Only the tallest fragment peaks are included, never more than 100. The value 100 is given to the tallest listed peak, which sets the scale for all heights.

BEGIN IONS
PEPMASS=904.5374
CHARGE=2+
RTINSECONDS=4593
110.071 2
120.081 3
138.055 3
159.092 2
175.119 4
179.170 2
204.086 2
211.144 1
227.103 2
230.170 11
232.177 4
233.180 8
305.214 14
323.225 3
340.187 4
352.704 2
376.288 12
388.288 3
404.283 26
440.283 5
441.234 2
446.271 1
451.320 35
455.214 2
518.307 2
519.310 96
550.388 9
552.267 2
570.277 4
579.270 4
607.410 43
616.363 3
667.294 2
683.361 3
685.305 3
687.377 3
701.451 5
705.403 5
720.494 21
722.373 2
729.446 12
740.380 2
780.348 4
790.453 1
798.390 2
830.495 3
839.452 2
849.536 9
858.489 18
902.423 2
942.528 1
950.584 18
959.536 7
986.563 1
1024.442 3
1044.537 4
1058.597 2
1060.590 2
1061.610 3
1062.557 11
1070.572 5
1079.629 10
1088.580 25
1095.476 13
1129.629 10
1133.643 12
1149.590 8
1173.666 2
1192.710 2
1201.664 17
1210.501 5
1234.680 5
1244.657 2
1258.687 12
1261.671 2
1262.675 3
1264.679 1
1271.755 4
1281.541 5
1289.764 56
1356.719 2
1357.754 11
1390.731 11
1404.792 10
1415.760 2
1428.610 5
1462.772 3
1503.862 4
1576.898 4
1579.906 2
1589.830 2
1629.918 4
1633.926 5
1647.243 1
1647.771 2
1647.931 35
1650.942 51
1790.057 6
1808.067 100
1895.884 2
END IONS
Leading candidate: [TMTpro]-VDPLETEIGVK[TMTpro], 99%
Modified residues: a TMTpro tag on the N-terminus and a TMTpro tag on K11; Chemical formula: C69[13C]14H140N14[15N]4O25; Error: +0.8 ppm; Matched intensity: 65%; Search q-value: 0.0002; Protein: Ubiquitin-protein ligase E3A (Ube3a, A0ABK0L068); Protein positions: 418-428; Taxon: Rattus norvegicus; Neutral mass: 1807.060 Da; Order not shown by the fragments: none
Peak assignments:
451.320,y1
550.388,y2
607.410,y3
720.494,y4
849.536,y5
950.584,y6
1079.629,y7
1192.710,y8
1289.764,y9
1404.792,y10
404.283,b1
519.310,b2
616.363,b3
729.446,b4
858.489,b5
959.536,b6
1088.580,b7
1201.664,b8
1258.687,b9
1357.754,b10
1061.610,y7-H2O
1271.755,y9-H2O
1070.572,b7-H2O
376.288,a1
701.451,a4
830.495,a5
1060.590,a7
1173.666,a8
1808.067,parent
211.144,internal PL
340.187,internal PLE
441.234,internal PLET
455.214,internal DPLE
570.277,internal PLETE
683.361,internal PLETEI
305.214,tag ion

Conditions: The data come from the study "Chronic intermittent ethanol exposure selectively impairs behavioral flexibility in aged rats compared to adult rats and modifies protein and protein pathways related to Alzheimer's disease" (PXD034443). Sample source (organism): Rattus norvegicus. The sample: material: hippocampus; time: aged (70 weeks old at start); tmt mix: ethanol gavage and water gavage rats; fraction: 21. Digested with trypsin. Spectrometer: Q Exactive HF.